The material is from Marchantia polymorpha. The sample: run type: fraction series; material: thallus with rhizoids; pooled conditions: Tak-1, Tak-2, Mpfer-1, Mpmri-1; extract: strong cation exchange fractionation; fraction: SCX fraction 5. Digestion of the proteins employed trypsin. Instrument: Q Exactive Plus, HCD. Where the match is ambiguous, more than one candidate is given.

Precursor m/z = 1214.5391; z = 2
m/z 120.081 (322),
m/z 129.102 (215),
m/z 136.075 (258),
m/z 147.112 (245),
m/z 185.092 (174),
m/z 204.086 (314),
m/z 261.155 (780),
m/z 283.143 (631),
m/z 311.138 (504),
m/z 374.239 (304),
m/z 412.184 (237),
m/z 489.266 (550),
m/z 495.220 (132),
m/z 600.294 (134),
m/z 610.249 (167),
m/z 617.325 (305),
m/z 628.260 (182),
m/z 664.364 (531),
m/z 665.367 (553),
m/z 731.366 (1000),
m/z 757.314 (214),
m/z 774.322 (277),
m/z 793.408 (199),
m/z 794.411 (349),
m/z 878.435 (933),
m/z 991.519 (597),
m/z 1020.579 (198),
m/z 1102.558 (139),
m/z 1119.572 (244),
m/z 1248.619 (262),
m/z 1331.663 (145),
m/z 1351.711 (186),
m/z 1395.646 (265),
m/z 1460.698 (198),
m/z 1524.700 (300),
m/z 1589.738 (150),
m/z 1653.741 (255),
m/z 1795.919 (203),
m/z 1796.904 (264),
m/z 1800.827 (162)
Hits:
* FYTTDFEEM[Oxidation]EQLFNQDINK | very strong, 99%
Calculated monoisotopic mass: 2427.0577 Da | Error: +2.5 ppm | Share of listed intensity explained: 74% | Bond coverage: 16 of 18 | From protein: magnesium-protoporphyrin IX monomethyl ester (oxidative) cyclase (AXG93_3884s1390, A0A176WAM2) | Position in protein: 76-94 | Protein's organism: Marchantia polymorpha
Annotation: 147.112: y1, 261.155: y2, 374.239: y3, 489.266: y4, 617.325: y5, 731.366: y6, 878.435: y7, 991.519: y8, 1119.572: y9, 1248.619: y10, 1395.646: y11, 1524.700: y12, 1653.741: y13, 311.138: b2, 412.184: b3, 628.260: b5, 129.102: y1-H2O, 600.294: y5-NH3, 1102.558: y9-NH3, 1331.663: y11-CH4SO, 1460.698: y12-CH4SO, 1589.738: y13-CH4SO, 495.220: b4-H2O, 610.249: b5-H2O, 757.314: b6-H2O, 283.143: a2, 120.081: immonium F, 136.075: immonium Y